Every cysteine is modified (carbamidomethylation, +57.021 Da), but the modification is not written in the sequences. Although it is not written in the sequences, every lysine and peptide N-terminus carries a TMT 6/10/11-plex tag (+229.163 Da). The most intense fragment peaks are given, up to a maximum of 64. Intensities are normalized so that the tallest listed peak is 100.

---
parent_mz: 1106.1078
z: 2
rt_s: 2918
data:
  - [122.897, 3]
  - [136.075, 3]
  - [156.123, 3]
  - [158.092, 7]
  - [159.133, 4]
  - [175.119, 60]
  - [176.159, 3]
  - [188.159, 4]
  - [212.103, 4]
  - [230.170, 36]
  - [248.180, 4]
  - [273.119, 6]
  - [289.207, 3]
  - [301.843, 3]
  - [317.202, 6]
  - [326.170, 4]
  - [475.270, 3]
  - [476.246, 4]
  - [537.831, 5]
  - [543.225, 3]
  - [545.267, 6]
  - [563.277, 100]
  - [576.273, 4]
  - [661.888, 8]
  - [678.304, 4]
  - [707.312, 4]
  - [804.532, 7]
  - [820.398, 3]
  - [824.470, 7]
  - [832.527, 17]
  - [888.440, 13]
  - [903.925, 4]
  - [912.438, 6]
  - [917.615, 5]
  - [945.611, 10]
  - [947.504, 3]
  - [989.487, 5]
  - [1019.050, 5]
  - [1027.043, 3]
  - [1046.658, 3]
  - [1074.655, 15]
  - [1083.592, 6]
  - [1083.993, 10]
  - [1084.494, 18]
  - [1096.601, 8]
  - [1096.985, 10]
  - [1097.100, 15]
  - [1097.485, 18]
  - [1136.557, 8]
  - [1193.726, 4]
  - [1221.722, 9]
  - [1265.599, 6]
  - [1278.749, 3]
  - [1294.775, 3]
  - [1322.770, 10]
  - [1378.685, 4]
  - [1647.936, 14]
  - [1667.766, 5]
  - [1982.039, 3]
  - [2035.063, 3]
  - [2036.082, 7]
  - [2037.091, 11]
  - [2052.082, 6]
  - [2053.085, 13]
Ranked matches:
* SGTKIEFTPIDSSVDR via the M+1 peak | 0.99
Molecular formula: C91[13C]8H162N22[15N]2O32
Theoretical neutral mass: 2209.1996 Da
Source protein: Hemocyanin type 1 (A0A7R6RYX0)
Residues: 3345-3360
Fragment ions: 175.119: y1; 476.246: y4; 563.277: y5; 678.304: y6; 888.440: y8; 989.487: y9; 1136.557: y10; 1265.599: y11; 1378.685: y12; 947.504: y15 2+; 317.202: b1; 475.270: b3; 832.527: b4; 945.611: b5; 1074.655: b6; 1221.722: b7; 1322.770: b8; 661.888: b8 2+; 1647.936: b11; 824.470: b11 2+; 2036.082: b15; 158.092: y1-NH3; 273.119: y2-NH3; 545.267: y5-H2O; 289.207: a1; 804.532: a4; 917.615: a5; 1046.658: a6; 1193.726: a7; 1294.775: a8; 1096.601: precursor-H2O 2+; 1097.100: precursor-NH3 2+; 326.170: internal PID; 230.170: whole tag; 2037.091: b15 iso1

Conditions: Source organism: Haliotis discus hannai. Proteins were subjected to digestion with trypsin. Spectra from LTQ FT, fragmentation method HCD.